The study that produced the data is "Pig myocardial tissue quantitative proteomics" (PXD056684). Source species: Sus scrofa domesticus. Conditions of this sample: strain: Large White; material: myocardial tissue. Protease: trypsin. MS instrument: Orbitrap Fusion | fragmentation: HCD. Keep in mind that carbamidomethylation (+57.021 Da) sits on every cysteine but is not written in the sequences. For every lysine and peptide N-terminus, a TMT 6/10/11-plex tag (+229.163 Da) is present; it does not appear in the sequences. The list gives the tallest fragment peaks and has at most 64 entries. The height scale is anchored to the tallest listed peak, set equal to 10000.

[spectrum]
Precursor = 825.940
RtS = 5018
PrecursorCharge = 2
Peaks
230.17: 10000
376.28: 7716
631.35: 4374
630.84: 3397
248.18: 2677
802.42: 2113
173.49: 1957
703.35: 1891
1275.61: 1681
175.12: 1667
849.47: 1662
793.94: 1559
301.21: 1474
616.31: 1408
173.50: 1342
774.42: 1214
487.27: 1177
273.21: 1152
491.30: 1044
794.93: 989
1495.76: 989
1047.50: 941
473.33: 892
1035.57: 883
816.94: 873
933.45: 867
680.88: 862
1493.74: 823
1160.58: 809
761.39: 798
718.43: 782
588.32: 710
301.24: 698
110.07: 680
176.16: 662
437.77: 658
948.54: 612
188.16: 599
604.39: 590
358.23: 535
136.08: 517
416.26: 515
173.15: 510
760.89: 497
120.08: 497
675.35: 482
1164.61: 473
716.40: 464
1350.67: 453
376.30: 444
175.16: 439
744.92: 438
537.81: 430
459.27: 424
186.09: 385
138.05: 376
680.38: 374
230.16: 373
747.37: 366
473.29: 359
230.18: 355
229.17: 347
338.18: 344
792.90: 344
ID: AGEESVMNLDK
Match probability: 0.99
Close rivals: none found
Modified residues: only the fixed ones; Molecular formula: C64[13C]8H121N15[15N]2O24S; Calculated mass: 1649.8700 Da; Bond coverage: 10 of 10; Peptide ends: one end was not made by the enzyme; Order not fixed by the main ion series: none
Fragment matches:
376.28 y1
491.30 y2
604.39 y3
718.43 y4
849.47 y5
948.54 y6
1035.57 y7
1164.61 y8
1350.67 y10
301.21 b1
358.23 b2
487.27 b3
616.31 b4
703.35 b5
802.42 b6
933.45 b7
1047.50 b8
1160.58 b9
1275.61 b10
473.29 y2-H2O
273.21 a1
459.27 a3
588.32 a4
675.35 a5
774.42 a6
816.94 p-H2O^2
230.17 whole tag